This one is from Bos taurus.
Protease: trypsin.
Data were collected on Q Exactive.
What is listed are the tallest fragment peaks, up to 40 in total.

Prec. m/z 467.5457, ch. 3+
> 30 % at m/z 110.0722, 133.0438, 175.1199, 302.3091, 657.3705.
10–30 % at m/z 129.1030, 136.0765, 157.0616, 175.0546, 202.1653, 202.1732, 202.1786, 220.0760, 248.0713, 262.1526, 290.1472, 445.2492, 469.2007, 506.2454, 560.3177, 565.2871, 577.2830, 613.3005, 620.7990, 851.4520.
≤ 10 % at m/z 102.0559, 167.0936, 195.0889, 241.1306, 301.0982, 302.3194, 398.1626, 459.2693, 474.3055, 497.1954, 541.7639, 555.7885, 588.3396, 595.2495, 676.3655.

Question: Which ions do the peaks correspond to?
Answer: 110.0722 imm(H), 133.0438 a1+, 167.0936 internal GH-CO, 175.1199 y1+, 195.0889 internal GH, 220.0760 a2+, 248.0713 b2+, 301.0982 b3-H2O+, 506.2454 y9++, 541.7639 y10++, 560.3177 y5+, 577.2830 y11++, 620.7990 y12++, 657.3705 y6+, 851.4520 y8+

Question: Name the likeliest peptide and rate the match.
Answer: C[Carbamidomethyl]SAAC[Carbamidomethyl]GHPGVQTR (99%)

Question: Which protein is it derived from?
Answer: Cartilage intermediate layer protein (CILP, A0AAA9TBD5), residues 162 to 174.

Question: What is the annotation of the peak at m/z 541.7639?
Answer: The ion observed at m/z 541.7639 is y10++. It represents the last 10 residues (ACGHPGVQTR), charge 2+.

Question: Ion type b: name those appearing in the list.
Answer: b2.